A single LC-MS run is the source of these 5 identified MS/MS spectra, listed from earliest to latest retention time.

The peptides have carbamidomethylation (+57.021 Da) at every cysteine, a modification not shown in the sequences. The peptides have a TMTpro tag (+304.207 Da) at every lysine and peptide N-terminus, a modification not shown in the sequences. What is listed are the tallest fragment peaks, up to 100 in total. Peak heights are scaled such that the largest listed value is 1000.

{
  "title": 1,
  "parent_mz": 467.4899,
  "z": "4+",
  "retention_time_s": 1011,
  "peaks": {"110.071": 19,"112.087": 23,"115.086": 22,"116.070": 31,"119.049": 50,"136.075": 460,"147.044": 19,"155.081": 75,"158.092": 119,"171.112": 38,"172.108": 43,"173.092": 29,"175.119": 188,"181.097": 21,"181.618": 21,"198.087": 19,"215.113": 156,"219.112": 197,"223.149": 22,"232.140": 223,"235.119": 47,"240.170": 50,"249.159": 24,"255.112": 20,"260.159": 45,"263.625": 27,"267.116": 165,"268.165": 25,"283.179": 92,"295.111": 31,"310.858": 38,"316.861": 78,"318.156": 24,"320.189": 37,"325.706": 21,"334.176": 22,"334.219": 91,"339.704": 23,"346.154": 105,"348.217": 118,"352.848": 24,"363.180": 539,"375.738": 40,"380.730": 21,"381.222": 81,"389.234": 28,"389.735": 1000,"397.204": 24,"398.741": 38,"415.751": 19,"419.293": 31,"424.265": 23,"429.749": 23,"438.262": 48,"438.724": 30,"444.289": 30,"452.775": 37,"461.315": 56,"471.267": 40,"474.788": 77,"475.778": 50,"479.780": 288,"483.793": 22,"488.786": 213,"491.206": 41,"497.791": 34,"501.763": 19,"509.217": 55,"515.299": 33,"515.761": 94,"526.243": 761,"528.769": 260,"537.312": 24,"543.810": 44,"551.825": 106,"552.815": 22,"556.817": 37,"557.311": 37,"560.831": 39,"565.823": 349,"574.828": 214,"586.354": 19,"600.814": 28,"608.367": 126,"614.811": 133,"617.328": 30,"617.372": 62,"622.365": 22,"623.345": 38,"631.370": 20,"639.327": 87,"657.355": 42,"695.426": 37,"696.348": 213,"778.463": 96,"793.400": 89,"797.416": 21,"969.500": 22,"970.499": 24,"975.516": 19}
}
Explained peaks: 110.071 Imm-H | 112.087 Imm-R-NH3 | 136.075 Imm-Y | 155.081 PG internal | 158.092 y1-NH3 | 171.112 GI internal | 175.119 y1 | 215.113 y2-NH3 | 232.140 y2 | 235.119 PH internal | 255.112 y4-NH3^2 | 263.625 y4^2 | 267.116 YM-CO internal | 268.165 PGI internal | 295.111 YM internal | 334.176 GIY internal | 339.704 b3-NH3^2 | 346.154 y3-NH3 | 348.217 b3^2 | 363.180 y3 | 389.735 b4-H3PO4^2 | 397.204 y7^2 | 438.262 b5-H3PO4^2 | 438.724 b4^2 | 461.315 b1 | 488.786 b6-H3PO4^2 | 509.217 y4-NH3 | 526.243 y4 | 528.769 b6-H2O^2 | 537.312 b7-H3PO4^2 | 565.823 b8-H3PO4^2 | 614.811 b8^2 | 622.365 b9-H3PO4^2 | 639.327 y5 | 695.426 b3 | 696.348 y6 | 778.463 b4-H3PO4 | 793.400 y7
Proposed peptides: {"RPHT[Phospho]PTPGIYMGR": "high, 99%"}
Elemental formula: C73[13C]7H129N22[15N]2O23PS; Intensity explained: 66%; Backbone bonds with an ion: 10 of 12; Neutral mass: 1865.930 Da; Stretches of unproven order: P2-H3, P5-T6

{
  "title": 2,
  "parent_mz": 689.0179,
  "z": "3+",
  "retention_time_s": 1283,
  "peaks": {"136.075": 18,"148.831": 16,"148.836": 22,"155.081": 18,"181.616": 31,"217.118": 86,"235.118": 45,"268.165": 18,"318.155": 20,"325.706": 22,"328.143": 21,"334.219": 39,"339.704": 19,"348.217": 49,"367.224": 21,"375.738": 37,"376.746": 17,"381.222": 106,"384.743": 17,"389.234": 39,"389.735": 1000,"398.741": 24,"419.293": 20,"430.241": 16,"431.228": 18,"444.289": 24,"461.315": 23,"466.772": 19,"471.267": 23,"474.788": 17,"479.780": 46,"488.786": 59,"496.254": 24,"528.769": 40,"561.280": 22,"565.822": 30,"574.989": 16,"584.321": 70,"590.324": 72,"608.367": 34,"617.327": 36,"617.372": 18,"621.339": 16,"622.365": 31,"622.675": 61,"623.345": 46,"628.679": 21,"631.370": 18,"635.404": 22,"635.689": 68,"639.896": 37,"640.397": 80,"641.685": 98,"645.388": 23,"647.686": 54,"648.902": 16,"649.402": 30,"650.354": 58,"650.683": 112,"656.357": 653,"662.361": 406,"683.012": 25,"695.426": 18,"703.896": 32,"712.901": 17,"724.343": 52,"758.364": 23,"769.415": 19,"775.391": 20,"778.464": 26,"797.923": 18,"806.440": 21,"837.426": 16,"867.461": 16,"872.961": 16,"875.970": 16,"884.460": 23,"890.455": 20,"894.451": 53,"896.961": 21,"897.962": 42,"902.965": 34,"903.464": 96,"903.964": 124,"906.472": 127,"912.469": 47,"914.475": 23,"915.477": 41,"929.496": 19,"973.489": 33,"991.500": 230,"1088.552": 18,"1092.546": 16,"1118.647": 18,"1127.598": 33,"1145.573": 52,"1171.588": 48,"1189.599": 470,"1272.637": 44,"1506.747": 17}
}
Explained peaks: 136.075 Imm-Y | 155.081 PG internal | 217.118 y2 | 235.118 PH internal | 268.165 PGI internal | 339.704 b3-NH3^2 | 348.217 b3^2 | 389.735 b4-H3PO4^2 | 430.241 y4 | 431.228 PGIY internal | 461.315 b1 | 488.786 b6-H3PO4^2 | 496.254 y9^2 | 528.769 b6-H2O^2 | 561.280 y5 | 565.822 b8-H3PO4^2 | 622.365 b9-H3PO4^2 | 656.357 precursor-H3PO4^3 | 683.012 precursor-H2O^3 | 695.426 b3 | 703.896 b10-H3PO4^2 | 724.343 y6 | 769.415 b11-H3PO4^2 | 778.464 b4-H3PO4 | 797.923 b12-H3PO4^2 | 837.426 y7 | 875.970 b13-H3PO4^2 | 894.451 y8 | 973.489 b5 | 991.500 y9 | 1092.546 y10 | 1171.588 b7 | 1189.599 y11 | 1272.637 y12-H3PO4 | 1506.747 y14-H3PO4
Proposed peptides: {"RPHT[Phospho]PTPGIYMGRPT": "high, 99%"}
Elemental formula: C82[13C]7H143N24[15N]2O26PS; Intensity explained: 54%; Backbone bonds with an ion: 11 of 14; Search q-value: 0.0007; Neutral mass: 2064.032 Da; Stretches of unproven order: P2-H3, G12-R13, P14-T15

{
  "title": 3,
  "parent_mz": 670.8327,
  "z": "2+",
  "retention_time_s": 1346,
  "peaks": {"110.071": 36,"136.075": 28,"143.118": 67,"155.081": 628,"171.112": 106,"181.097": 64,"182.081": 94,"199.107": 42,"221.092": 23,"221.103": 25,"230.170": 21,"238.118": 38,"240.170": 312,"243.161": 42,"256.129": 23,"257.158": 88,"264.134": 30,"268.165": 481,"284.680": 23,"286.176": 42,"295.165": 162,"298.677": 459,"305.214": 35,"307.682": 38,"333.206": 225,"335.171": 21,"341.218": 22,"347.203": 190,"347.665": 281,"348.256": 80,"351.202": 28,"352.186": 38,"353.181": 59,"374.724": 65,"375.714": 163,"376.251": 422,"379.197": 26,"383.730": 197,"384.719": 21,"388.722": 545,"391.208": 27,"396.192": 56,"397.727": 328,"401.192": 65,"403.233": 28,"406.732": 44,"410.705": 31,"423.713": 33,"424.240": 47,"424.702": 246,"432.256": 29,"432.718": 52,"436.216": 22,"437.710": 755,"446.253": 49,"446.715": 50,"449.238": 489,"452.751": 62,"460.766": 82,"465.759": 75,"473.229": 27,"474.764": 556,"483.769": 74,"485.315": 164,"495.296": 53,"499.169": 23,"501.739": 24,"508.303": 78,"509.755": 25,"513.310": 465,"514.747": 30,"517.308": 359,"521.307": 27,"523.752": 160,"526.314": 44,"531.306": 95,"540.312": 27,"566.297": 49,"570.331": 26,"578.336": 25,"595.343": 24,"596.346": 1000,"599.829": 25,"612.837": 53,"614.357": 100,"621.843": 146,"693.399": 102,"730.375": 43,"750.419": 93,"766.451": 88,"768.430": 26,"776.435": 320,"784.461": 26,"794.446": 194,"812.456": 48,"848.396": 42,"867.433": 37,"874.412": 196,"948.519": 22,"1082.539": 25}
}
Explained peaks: 110.071 Imm-H | 136.075 Imm-Y | 143.118 GI-CO internal | 155.081 PG internal | 171.112 GI internal | 181.097 PT-H2O internal | 182.081 y1 | 199.107 PT internal | 238.118 TPG-H2O internal | 256.129 TPG internal | 268.165 PGI internal | 295.165 y2 | 305.214 tag ion | 347.203 b4-H3PO4^2 | 348.256 a1 | 352.186 y3 | 353.181 PTPG internal | 376.251 b1 | 396.192 b4^2 | 397.727 b5-H3PO4^2 | 437.710 b5-H2O^2 | 446.253 b6-H3PO4^2 | 446.715 b5^2 | 449.238 y4 | 474.764 b7-H3PO4^2 | 485.315 a2 | 495.296 b2-H2O | 513.310 b2 | 514.747 b7-H2O^2 | 523.752 b7^2 | 531.306 b8-H3PO4^2 | 596.346 b3-H3PO4 | 621.843 precursor-H3PO4^2 | 693.399 b4-H3PO4 | 730.375 y7-H3PO4 | 794.446 b5-H3PO4 | 867.433 y8-H3PO4 | 874.412 b5-H2O | 948.519 b7-H3PO4
Proposed peptides: {"AHT[Phospho]PTPGIY": "high, 99%"}
Elemental formula: C52[13C]7H91N12[15N]2O19P; Intensity explained: 59%; Backbone bonds with an ion: 7 of 8; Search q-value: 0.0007; Neutral mass: 1339.651 Da; Stretches of unproven order: T3-P4

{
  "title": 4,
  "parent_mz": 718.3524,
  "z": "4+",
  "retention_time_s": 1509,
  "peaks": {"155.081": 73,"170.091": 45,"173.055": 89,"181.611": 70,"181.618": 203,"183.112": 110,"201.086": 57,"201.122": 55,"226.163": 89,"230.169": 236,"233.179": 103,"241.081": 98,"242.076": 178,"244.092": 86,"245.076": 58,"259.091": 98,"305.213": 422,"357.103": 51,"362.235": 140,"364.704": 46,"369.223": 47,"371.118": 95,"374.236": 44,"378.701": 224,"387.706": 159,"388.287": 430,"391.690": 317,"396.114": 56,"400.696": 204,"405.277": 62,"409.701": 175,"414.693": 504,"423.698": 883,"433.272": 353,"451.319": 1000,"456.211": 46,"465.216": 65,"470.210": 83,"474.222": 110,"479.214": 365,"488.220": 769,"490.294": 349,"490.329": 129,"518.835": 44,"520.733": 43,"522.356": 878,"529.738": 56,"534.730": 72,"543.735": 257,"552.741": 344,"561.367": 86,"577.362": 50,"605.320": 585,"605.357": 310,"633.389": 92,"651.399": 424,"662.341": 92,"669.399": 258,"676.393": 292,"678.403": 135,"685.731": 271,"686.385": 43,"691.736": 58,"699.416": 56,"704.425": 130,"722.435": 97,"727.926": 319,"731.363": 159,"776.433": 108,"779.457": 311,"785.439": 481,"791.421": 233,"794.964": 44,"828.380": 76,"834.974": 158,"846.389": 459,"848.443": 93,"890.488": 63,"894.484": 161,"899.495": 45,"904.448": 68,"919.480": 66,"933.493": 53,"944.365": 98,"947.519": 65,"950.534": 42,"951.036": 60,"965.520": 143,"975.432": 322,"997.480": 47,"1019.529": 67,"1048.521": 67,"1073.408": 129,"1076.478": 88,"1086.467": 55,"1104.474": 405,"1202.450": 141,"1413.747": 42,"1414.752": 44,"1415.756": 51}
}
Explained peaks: 173.055 GD internal | 201.086 AE internal | 226.163 y1^2 | 241.081 EE-H2O internal | 244.092 AGD internal | 245.076 DE internal | 259.091 EE internal | 305.213 tag ion | 362.235 b1 | 405.277 a2 | 433.272 b2 | 451.319 y1 | 490.294 b3 | 490.329 GK internal | 522.356 y2 | 561.367 GKA internal | 605.320 b4 | 605.357 DGK internal | 633.389 y3-H2O | 651.399 y3 | 662.341 b5 | 676.393 DGKA internal | 699.416 y8^2 | 704.425 y4-H2O | 722.435 y4 | 727.926 y9^2 | 731.363 b6-H3PO4 | 776.433 y10-H2O^2 | 779.457 y5 | 785.439 y10^2 | 834.974 y11^2 | 846.389 b7-H3PO4 | 890.488 y12-H2O^2 | 894.484 y6 | 899.495 y12^2 | 904.448 b13-H3PO4^2 | 944.365 b7 | 965.520 y7 | 975.432 b8-H3PO4 | 997.480 b15-H3PO4^2 | 1073.408 b8 | 1104.474 b9-H3PO4 | 1202.450 b9
Proposed peptides: {"GAGDGS[Phospho]DEEVDGKADGAEAK": "high, 99%"}
Elemental formula: C97[13C]21H192N25[15N]6O48P; Intensity explained: 53%; Backbone bonds with an ion: 18 of 19; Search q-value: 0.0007; Neutral mass: 2869.380 Da; Stretches of unproven order: S6-D7

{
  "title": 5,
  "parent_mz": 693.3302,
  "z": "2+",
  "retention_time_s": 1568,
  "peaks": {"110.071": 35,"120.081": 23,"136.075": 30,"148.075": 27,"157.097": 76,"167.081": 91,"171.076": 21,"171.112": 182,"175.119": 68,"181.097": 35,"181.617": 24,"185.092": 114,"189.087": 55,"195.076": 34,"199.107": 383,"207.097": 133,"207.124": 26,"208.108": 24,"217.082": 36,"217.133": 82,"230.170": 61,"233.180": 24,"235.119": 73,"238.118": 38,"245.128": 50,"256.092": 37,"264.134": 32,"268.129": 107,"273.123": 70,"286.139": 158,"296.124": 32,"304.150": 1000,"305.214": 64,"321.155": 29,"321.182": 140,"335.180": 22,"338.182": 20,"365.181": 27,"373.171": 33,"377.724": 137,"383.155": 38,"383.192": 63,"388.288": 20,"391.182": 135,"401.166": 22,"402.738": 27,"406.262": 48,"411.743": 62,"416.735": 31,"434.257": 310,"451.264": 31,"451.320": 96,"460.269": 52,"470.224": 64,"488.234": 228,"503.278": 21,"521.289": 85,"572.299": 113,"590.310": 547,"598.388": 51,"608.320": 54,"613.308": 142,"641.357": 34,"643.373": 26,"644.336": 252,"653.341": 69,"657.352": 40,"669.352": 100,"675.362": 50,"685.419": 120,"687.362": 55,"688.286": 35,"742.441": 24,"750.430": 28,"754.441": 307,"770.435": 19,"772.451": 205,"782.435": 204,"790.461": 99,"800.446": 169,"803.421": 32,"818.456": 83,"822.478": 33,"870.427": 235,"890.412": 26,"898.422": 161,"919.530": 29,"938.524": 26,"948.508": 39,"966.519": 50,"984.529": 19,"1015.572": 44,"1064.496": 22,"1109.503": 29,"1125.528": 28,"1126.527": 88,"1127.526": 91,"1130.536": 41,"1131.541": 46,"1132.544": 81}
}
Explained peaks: 189.087 y2-H2O | 207.097 y2 | 286.139 y3-H2O | 304.150 y3 | 305.214 tag ion | 373.171 y4-H2O | 383.192 PSPT internal | 391.182 y4 | 406.262 a1 | 434.257 b1 | 470.224 y5-H2O | 488.234 y5 | 503.278 b2-H2O | 521.289 b2 | 590.310 b3-H3PO4 | 644.336 precursor-H3PO4^2 | 687.362 b4-H3PO4 | 688.286 b3 | 800.446 b5-H3PO4 | 870.427 a5 | 898.422 b5 | 984.529 b7-H3PO4 | 1064.496 b7-H2O
Proposed peptides: {"ESS[Phospho]PIPSPTS": "high, 99%"}
Elemental formula: C50[13C]7H94N11[15N]2O24P; Intensity explained: 44%; Backbone bonds with an ion: 7 of 9; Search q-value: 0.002; Neutral mass: 1384.646 Da; Stretches of unproven order: P4-I5, T9-S10

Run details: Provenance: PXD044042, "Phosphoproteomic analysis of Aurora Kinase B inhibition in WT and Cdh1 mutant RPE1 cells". Sample origin: Homo sapiens. Sample details: strain: RPE1; material: cells; tmt mix: wild type and Cdh1 mutant, barasertib and untreated. Digestion enzyme: trypsin. MS2 spectra: HCD, acquired on Orbitrap Eclipse.